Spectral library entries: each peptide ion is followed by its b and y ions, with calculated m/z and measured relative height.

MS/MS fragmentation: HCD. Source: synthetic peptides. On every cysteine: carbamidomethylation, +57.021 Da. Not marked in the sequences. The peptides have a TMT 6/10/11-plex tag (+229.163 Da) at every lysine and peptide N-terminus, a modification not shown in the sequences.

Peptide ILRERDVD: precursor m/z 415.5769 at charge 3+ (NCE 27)
134.0448	100	y1
233.1132	14	y2
306.7234	43	b3^2+
343.2543	57	b1
456.3383	14	b2
504.2412	29	y4
506.8087	29	b6^2+
633.2839	29	y5

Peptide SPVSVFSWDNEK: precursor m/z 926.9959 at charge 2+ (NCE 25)
317.2022	100	b1
376.2757	34	y1
414.2550	2	b2
505.3183	8	y2
513.3234	24	b3
600.3555	19	b4
619.3613	87	y3
699.4238	39	b5
734.3882	17	y4
768.8984	32	y11^2+
846.4922	27	b6
920.4675	17	y5
933.5243	12	b7
1007.4995	29	y6
1154.5680	41	y7
1234.6306	43	b9
1253.6364	11	y8
1340.6685	18	y9
1439.7368	3	y10
1477.7161	11	b11
1536.7896	40	y11

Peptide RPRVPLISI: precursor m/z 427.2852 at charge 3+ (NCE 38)
132.1019	28	y1
193.6393	2	b1^2+
219.1339	30	y2
320.2162	9	b3^2+
369.7504	5	b4^2+
386.2713	4	b1
418.2768	21	b5^2+
474.8188	100	b6^2+
483.3241	1	b2
531.3609	14	b7^2+
574.8769	4	b8^2+
835.5464	1	b5
948.6304	2	b6

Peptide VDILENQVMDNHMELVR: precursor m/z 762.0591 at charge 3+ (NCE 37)
175.1190	31	y1
274.1874	7	y2
329.2386	11	b1
387.2714	18	y3
392.7104	13	y6^2+
444.2656	63	b2
449.7318	7	y7^2+
507.2453	5	y8^2+
516.3140	21	y4
557.3496	100	b3
572.7655	10	y9^2+
622.2997	3	y10^2+
647.3545	37	y5
670.4337	100	b4
784.4134	19	y6
799.4763	81	b5
819.4114	4	b12^2+
864.4138	3	y14^2+
884.9316	1	b13^2+
898.4564	36	y7
913.5192	36	b6
949.4529	3	b14^2+
1013.4833	32	y8
1041.5778	26	b7
1140.6462	6	b8
1144.5238	60	y9
1243.5922	19	y10
1271.6866	1	b9
1371.6508	3	y11
1386.7136	3	b10
1485.6937	3	y12
1500.7566	2	b11
1614.7363	1	y13

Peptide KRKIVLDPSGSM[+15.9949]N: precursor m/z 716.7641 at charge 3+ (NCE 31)
133.0608	9	y1
280.0962	10	y2
367.1282	3	y3
424.1497	2	y4
511.1817	1	y5
607.4392	1	b4^2+
608.2344	33	y6
656.9734	2	b5^2+
713.5154	4	b6^2+
771.0289	100	b7^2+
863.0714	4	b9^2+
891.5821	6	b10^2+
935.0981	7	b11^2+
1008.6158	2	b12^2+

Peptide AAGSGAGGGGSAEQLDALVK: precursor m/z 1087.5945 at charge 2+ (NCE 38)
301.2073	48	b1
372.2444	39	b2
376.2757	100	y1
429.2659	13	b3
475.3441	52	y2
516.2979	17	b4
573.3194	26	b5
588.4282	24	y3
644.3565	31	b6
659.4653	71	y4
701.3780	18	b7
758.3994	10	b8
774.4922	23	y5
815.4209	18	b9
872.4424	15	b10
959.4744	20	b11
1030.5115	13	b12
1159.5541	27	b13
1287.6127	11	b14
1515.7236	20	b16
1586.7607	11	b17

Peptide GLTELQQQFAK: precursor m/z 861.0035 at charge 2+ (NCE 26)
287.1917	19	b1
376.2757	100	y1
400.2757	51	b2
447.3128	71	y2
501.3234	35	b3
594.3813	63	y3
630.3660	79	b4
722.4398	49	y4
743.4501	66	b5
850.4984	60	y5
871.5087	66	b6
978.5570	56	y6
999.5672	38	b7
1091.6411	49	y7
1127.6259	45	b8
1220.6836	24	y8
1274.6942	35	b9
1321.7313	36	y9
1345.7313	39	b10
1434.8154	6	y10

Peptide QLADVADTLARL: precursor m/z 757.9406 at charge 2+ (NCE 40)
358.2288	94	b1
359.2401	8	y3
471.3128	39	b2
472.3242	13	y4
542.3500	23	b3
573.3719	99	y5
657.3769	100	b4
688.3988	7	y6
756.4453	26	b5
759.4359	8	y7
827.4824	14	b6
858.5043	48	y8
942.5094	78	b7
973.5313	8	y9
1044.5684	14	y10
1157.6525	15	y11